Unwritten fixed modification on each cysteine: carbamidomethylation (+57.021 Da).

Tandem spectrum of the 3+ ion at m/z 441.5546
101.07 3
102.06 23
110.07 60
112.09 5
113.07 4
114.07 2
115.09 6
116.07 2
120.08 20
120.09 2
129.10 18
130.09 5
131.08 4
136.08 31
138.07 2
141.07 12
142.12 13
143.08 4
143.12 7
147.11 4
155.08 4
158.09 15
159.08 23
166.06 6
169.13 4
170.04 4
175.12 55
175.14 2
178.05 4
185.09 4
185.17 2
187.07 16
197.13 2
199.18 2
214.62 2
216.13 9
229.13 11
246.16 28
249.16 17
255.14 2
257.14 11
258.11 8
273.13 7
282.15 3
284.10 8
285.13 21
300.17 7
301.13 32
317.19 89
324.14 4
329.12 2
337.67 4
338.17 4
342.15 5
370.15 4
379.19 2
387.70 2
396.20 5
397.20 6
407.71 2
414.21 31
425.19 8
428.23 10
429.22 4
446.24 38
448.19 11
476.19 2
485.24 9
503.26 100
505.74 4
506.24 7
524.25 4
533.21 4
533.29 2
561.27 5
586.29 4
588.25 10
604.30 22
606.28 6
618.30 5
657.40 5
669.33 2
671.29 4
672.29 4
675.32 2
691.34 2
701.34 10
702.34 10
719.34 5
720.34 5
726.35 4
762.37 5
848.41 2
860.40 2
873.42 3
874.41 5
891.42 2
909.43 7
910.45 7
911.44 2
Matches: {"LYHFGTTGEAAR": 0.99}
Formula: C59H87N17O18 | Calculated mass: 1321.6415 Da | Cleavages seen: 9 of 11 | Protein: Peptidase (RAM_47415, A0A9R0P7U6) | Residues: 289-300 | Residues whose order the peaks leave open: L1-H3
Annotated peaks: imm(E) 102.06; imm(H) 110.07; imm(R-NH3) 112.09; int(AA-CO) 115.09; imm(F) 120.08; int(GT-CO) 131.08; imm(Y) 136.08; int(GT-H2O) 141.07; int(AA) 143.08; y1-NH3 158.09; int(GT) 159.08; y1 175.12; int(GE) 187.07; y4-H2O(2+) 214.62; y2-NH3 229.13; y2 246.16; a2 249.16; int(HF-CO) 257.14; int(GEA) 258.11; int(YH-CO) 273.13; int(HF) 285.13; y3-NH3 300.17; int(YH) 301.13; y3 317.19; int(HFG) 342.15; b3-H2O 396.20; b3 414.21; y4-H2O 428.23; y4 446.24; y5-H2O 485.24; y5 503.26; y6-H2O 586.29; y6 604.30; b5 618.30; b6-H2O 701.34; b6 719.34; y8 762.37; y9 909.43

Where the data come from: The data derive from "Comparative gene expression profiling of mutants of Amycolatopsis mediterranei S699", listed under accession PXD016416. Sampled organism(s): Amycolatopsis mediterranei S699. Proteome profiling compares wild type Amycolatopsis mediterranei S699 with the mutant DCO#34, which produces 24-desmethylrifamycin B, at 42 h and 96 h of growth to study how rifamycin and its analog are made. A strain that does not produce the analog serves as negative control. Proteins were subjected to digestion with trypsin. Which instrument? Q Exactive.